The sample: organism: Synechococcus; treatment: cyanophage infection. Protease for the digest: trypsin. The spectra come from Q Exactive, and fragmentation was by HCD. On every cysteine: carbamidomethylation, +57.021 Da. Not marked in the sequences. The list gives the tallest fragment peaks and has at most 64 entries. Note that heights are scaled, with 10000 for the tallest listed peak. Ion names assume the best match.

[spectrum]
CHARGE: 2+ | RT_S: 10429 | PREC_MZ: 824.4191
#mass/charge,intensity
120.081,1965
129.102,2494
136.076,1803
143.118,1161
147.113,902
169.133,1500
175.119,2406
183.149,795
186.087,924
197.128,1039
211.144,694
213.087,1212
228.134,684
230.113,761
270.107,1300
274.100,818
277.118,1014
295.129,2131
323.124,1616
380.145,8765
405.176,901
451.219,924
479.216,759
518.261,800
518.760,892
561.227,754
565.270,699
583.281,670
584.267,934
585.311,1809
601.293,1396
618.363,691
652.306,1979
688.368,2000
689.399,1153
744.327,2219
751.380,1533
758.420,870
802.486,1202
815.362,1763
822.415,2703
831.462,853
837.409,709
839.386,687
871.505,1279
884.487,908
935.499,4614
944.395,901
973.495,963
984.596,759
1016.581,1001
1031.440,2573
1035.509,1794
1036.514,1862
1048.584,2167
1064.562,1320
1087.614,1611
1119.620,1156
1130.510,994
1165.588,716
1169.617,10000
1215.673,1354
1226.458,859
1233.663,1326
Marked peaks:
175.119  y1 +R
618.363  y6
689.399  y7 +A
802.486  y8 +I
1016.581  y10 +DV
1087.614  y11 +A
1215.673  y12 +Q
213.087  b2 +DP
270.107  b3 +G
561.227  b5 +YQ
136.076  Imm-Y
Putative IDs: {"DPGYQADVIAGISSVR": "very likely"}
Modifications: none | Mass error: -1.7 ppm | Cleavages seen: 9 of 15 | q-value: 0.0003